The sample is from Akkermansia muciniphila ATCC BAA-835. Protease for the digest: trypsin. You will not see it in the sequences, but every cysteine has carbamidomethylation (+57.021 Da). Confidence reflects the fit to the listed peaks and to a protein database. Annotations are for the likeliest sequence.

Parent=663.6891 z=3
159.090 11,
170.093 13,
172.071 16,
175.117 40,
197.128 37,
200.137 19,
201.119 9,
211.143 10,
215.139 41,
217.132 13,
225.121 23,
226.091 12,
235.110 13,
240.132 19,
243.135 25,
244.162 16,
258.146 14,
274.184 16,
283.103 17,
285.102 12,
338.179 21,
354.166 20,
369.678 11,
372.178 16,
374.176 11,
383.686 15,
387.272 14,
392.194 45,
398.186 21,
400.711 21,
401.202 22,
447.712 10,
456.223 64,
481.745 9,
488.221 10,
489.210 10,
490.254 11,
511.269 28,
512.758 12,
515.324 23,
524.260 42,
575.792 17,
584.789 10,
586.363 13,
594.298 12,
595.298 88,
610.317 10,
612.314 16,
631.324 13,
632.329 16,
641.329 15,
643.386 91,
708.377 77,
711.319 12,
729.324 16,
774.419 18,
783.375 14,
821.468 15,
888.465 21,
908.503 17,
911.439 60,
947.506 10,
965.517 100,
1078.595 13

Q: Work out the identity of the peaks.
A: 159.09 = immonium W; 172.07 = int GN; 175.12 = y1; 197.13 = int LT-H2O; 215.14 = int LT; 240.13 = int IGS-H2O; 258.15 = int IGS; 285.10 = b2; 338.18 = y2; 383.69 = b7-NH3++; 392.19 = b7++; 398.19 = b3; 447.71 = b8-NH3++; 456.22 = b8++; 511.27 = b4; 512.76 = b9++; 524.26 = y3; 575.79 = b11-H2O++; 584.79 = b11++; 594.30 = b5-H2O; 595.30 = y4; 612.31 = b5; 632.33 = b12-H2O++; 641.33 = b12++; 708.38 = y5; 783.38 = b7; 821.47 = y6; 908.50 = y7; 911.44 = b8; 947.51 = y8-H2O; 965.52 = y8; 1078.60 = y9

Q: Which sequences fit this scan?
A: M(ox)HLLTGNQIGSLLAWYR
Confidence: 98%